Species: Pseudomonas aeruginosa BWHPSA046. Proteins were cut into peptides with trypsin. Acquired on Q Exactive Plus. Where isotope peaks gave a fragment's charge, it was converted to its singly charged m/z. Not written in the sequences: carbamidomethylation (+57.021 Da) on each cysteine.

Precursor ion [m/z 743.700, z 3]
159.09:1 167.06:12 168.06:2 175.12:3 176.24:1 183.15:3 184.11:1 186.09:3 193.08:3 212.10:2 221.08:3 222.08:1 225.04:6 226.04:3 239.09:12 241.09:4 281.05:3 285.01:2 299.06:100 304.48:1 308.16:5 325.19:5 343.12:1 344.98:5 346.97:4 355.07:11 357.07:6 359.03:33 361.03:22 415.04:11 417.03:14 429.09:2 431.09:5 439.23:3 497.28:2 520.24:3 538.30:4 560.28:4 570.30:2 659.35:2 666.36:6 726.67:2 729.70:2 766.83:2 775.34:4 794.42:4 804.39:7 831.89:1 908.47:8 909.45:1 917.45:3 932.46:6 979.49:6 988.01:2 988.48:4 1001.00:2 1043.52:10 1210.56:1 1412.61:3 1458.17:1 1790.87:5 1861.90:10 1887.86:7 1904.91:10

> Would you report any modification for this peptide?
Yes. The peptide carries the following: carbamylation on K5.

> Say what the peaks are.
{"175.12": "y1", "184.11": "a2", "212.10": "b2", "308.16": "b3-NH3", "325.19": "b3", "439.23": "y3", "538.30": "y4", "666.36": "y5", "766.83": "y13-NH3++", "775.34": "y13++", "794.42": "y6", "831.89": "y14++", "908.47": "y7", "917.45": "y15++", "979.49": "y8", "1001.00": "y17-NH3++", "1210.56": "y10", "1412.61": "y12", "1790.87": "b16", "1887.86": "y16-NH3", "1904.91": "y16"}

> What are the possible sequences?
NPIAK(carb)IHSDCAANQQVTYR
Confidence in the match: very likely, 90%
Could also be: none in contention

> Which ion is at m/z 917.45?
m/z 917.45 = y15++; the last 15 residues (KIHSDCAANQQVTYR), charge 2+.

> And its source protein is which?
Desmoglein-1 (DSG1, Q02413, Homo sapiens), residues 68 to 86.

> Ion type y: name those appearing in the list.
y1, y3, y4, y5, y6, y7, y8, y10, y12, y13, y14, y15 and y16.

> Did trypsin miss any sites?
No missed sites.